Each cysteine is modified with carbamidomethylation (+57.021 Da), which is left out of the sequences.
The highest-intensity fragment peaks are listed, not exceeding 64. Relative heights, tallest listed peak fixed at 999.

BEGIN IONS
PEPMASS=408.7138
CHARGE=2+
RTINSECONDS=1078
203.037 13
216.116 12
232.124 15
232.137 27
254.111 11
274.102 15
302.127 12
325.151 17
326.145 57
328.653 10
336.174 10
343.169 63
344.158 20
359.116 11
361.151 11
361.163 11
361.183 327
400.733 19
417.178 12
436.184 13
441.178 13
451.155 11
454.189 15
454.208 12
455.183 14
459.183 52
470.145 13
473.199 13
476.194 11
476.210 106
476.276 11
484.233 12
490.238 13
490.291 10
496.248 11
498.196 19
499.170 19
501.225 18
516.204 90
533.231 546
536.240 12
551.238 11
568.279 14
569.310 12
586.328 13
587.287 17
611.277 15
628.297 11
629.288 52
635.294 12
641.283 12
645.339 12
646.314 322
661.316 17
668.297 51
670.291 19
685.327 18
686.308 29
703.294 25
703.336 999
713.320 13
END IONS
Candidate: IGLGDEGR - near certain
Chemical formula: C33H57N11O13
Intensity explained: 79%
Taxon: Caulobacter vibrioides
Neutral mass: 815.413 Da
Residues whose order the peaks leave open: G7-R8
Annotated peaks:
232.137,y2
361.183,y3
476.210,y4
533.231,y5
646.314,y6
703.336,y7
343.169,y3-H2O
344.158,y3-NH3
459.183,y4-NH3
516.204,y5-NH3
629.288,y6-NH3
685.327,y7-H2O
686.308,y7-NH3
359.116,internal GDEG

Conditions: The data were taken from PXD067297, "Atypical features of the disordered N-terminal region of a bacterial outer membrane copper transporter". In terms of species, the sample is from Caulobacter vibrioides NA1000. Experimental condition: strain: NA1000; medium: PYE. Digestion of the proteins employed trypsin. The data come from timsTOF Pro.